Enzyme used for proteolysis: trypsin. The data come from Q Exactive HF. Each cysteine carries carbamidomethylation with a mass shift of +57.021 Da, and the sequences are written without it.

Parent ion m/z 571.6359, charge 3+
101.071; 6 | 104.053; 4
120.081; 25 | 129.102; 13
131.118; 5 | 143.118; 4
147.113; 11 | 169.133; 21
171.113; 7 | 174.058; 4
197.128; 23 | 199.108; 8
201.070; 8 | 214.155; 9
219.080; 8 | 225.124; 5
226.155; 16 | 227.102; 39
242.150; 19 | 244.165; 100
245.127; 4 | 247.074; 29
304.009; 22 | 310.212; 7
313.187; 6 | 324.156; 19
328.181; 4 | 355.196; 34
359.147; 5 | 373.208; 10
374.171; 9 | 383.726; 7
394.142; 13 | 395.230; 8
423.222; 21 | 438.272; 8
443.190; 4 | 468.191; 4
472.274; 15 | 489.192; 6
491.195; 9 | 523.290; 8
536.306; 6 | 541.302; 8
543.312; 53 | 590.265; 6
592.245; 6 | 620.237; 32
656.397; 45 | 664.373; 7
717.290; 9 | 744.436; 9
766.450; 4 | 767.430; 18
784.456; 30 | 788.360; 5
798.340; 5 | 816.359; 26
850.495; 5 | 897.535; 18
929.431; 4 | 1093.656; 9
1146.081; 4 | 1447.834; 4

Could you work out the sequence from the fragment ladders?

The precursor appears at m/z 571.6359 with charge 3+; its neutral mass is 1711.886 Da.

y series, C-terminal residue first, counted from water plus a proton (19.018):
y1 147.113: +128.095 = K
y2 244.165: +97.052 = P
y3 373.208: +129.043 = E
y4 472.274: +99.066 = V
y5 543.312: +71.038 = A
y6 656.397: +113.085 = L/I
y7 784.456: +128.059 = Q
y8 897.535: +113.079 = L/I
y10 1093.656: +196.121 = a mass that would fit P + V
Subtracting the last y ion from MH+: 619.24 = an unread stretch

b series, reading in from the N-terminus, initial value a proton (1.007):
b2 247.074: +246.067 = a mass that would fit D + M
b3 394.142: +147.068 = F
b4 491.195: +97.053 = P
b5 620.237: +129.042 = E
b6 717.290: +97.053 = P
b7 816.359: +99.069 = V
b8 929.431: +113.072 = L/I

These steps get as far as [gap 246.067]FPEPVLQLAVEPK, leaving the gaps open. Read L as L or I.

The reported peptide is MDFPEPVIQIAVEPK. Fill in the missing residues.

246.067 = MD (calculated 246.067)
Peptide mass: 1711.885 Da (calculated).

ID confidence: near certain, 99%
Fragment assignments:
y2 244.165
y5 543.312
y6 656.397
int. PE 227.102
y3-H2O 355.196
b5 620.237
y7 784.456
b2 247.074
b7 816.359
immonium F 120.081
int. PV 197.128
int. PV-CO 169.133
int. PEPV 423.222
int. IQ 242.150
int. PEP 324.156
y7-NH3 767.430
y8 897.535
y2-H2O 226.155
y4 472.274
b3 394.142
y1-H2O 129.102
y1 147.113
y3 373.208
int. FPE 374.171
b6 717.290
b4 491.195
int. IQ-CO 214.155
y10 1093.656
a2 219.080
int. PVIQ 438.272
int. PE-CO 199.108
int. AV 171.113
y7-H2O++ 383.726
int. PVI 310.212
int. QIA 313.187
int. PEPVI 536.306
a5 592.245
immonium Q 101.071
b7-H2O 798.340
a7 788.360
immonium M 104.053
int. FP 245.127
b8 929.431
y7-H2O 766.450
int. AV-CO 143.118